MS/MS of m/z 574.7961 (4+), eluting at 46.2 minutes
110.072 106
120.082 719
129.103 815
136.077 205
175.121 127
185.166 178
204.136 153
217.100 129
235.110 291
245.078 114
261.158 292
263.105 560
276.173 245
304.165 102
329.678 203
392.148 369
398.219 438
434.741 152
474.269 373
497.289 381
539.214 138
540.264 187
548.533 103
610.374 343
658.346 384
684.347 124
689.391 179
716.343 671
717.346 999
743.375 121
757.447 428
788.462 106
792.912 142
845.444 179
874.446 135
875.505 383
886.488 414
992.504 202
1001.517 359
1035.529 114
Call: no reliable match

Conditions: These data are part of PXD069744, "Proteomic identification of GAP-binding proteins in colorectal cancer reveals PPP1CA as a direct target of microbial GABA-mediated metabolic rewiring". organism=Homo sapiens. The sample: strain: RKO; material: cell lysate; health: colorectal cancer; treatment: vehicle (DMSO). The digesting enzyme was trypsin. Mass spectrometer Orbitrap Fusion Lumos, fragmentation HCD.